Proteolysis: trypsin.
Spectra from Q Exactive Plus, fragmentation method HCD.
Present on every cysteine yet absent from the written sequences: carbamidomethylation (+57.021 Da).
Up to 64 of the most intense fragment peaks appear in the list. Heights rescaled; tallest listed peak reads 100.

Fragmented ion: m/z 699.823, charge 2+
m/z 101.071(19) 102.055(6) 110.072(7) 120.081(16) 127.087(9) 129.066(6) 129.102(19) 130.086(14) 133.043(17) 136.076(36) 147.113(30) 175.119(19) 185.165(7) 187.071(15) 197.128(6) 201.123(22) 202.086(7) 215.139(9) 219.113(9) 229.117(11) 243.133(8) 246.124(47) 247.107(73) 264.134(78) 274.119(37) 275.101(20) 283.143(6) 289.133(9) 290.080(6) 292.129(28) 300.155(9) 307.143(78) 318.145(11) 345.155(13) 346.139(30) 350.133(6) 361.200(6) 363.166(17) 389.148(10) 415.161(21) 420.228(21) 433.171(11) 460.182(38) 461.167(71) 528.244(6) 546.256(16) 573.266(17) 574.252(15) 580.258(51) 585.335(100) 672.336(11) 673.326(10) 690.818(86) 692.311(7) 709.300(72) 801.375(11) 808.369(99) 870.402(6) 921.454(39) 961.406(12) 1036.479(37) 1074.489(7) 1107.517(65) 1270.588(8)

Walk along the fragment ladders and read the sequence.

Taking the precursor at m/z 699.823 with its charge of 2+, we get a neutral mass of 1397.631 Da.

y ladder, read from the C-terminal end, beginning with water plus a proton (19.018):
y1 147.113: +128.095 = K
y2 307.143: +160.030 = C(+57.02)
y3 420.228: +113.085 = L/I
y4 580.258: +160.030 = C(+57.02)
y5 709.300: +129.042 = E
y6 808.369: +99.069 = V
y7 921.454: +113.085 = L/I
y8 1036.479: +115.025 = D
y9 1107.517: +71.038 = A
y10 1270.588: +163.071 = Y
Last y ion to whole peptide (MH+): 128.05 = Q

Reading from the N-terminal end, the b series starts at a proton (1.007):
b2 292.129: +291.122 = a gap that may be Q + Y (this step gives no order)
b3 363.166: +71.037 = A

Result: QYADIVECLCK, 1397.632 Da (calculated). Caveat: nothing in these steps tells L from I.

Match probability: 0.99
Peak assignments: 101.07 = a1, 102.06 = imm(E), 129.10 = y1-H2O, 130.09 = y1-NH3, 133.04 = imm(C(cam)), 136.08 = imm(Y), 147.11 = y1, 187.07 = internal-AD, 201.12 = internal-DI-CO, 229.12 = internal-DI, 264.13 = a2, 274.12 = b2-H2O, 275.10 = b2-NH3, 289.13 = y2-H2O, 290.08 = internal-EC, 292.13 = b2, 300.16 = internal-ADI, 307.14 = y2, 345.16 = b3-H2O, 346.14 = b3-NH3, 350.13 = internal-YAD, 363.17 = b3, 389.15 = internal-VEC, 420.23 = y3, 460.18 = b4-H2O, 461.17 = b4-NH3, 573.27 = b5-H2O, 574.25 = b5-NH3, 580.26 = y4, 672.34 = b6-H2O, 690.82 = prec-H2O++, 709.30 = y5, 801.38 = b7-H2O, 808.37 = y6, 921.45 = y7, 961.41 = b8-H2O, 1036.48 = y8, 1074.49 = b9-H2O, 1107.52 = y9, 1270.59 = y10